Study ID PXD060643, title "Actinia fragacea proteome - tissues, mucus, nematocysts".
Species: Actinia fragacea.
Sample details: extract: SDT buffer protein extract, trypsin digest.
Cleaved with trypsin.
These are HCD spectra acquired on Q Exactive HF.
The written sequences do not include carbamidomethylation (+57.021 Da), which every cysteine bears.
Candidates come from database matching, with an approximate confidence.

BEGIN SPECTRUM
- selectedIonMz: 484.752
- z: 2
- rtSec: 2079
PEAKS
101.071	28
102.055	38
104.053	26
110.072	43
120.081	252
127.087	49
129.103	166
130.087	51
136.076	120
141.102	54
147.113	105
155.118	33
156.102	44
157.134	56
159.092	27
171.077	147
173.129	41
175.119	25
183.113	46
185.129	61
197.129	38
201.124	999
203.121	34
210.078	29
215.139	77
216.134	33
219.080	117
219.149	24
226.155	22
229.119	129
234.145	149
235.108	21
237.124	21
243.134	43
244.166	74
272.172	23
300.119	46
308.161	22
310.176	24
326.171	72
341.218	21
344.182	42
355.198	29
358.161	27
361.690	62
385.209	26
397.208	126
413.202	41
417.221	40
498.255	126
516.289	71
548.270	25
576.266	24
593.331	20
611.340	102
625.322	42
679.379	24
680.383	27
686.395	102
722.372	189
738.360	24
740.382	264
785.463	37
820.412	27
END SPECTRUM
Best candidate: DIELTYSK - 99%
Elemental formula: C43H69N9O16
Calculated mass: 967.4862 Da
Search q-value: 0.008
From protein: Uncharacterized protein LOC116302554 (LOC116302554, A0A6P8IME2)
Observed mass: 967.489 Da
What each peak is: Imm-E = 102.055 | y1-H2O = 129.103 | y1-NH3 = 130.087 | Imm-Y = 136.076 | y1 = 147.113 | internal-LT-H2O = 197.129 | a2 = 201.124 | internal-LT = 215.139 | y2-H2O = 216.134 | b2 = 229.119 | y2 = 234.145 | internal-IE = 243.134 | internal-ELT-H2O = 326.171 | internal-ELT = 344.182 | b3 = 358.161 | y6-H2O^2 = 361.690 | y3 = 397.208 | y4 = 498.255 | y5-H2O = 593.331 | y5 = 611.340 | y6-H2O = 722.372 | y6 = 740.382